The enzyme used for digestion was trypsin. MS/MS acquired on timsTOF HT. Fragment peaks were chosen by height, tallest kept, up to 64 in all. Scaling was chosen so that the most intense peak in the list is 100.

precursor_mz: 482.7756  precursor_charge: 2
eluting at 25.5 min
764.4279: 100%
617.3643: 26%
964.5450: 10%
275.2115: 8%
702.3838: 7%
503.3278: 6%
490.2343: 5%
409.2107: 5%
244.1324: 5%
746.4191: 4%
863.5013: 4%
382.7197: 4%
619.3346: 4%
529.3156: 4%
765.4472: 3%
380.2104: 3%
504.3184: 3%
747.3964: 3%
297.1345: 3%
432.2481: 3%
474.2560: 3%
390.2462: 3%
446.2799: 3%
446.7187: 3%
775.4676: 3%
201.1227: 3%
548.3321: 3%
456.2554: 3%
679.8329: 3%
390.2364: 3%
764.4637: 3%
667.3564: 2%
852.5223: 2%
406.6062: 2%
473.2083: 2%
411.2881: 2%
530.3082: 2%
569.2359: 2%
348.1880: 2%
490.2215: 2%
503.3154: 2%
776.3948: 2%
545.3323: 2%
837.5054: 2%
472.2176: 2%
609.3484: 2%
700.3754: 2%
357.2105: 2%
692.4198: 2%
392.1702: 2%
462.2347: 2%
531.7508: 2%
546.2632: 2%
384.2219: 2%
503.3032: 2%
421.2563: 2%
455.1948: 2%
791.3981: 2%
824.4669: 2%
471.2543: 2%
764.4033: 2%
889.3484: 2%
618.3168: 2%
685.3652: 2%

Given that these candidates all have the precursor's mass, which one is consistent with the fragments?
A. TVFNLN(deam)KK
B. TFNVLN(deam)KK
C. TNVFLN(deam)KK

A. Number of matched b and y ions: 11 for A, 6 for B and 6 for C.

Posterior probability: 98%
Fragment assignments:
mz,ion
275.2115,y2
390.2364,y3
503.3154,y4
617.3643,y5
764.4279,y6
382.7197,y6(2+)
863.5013,y7
432.2481,y7(2+)
201.1227,b2
348.1880,b3
462.2347,b4
747.3964,y6-17
474.2560,precursor-17(2+)
964.5450,precursor
357.2105,internal LN(deam)K
471.2543,internal NLN(deam)K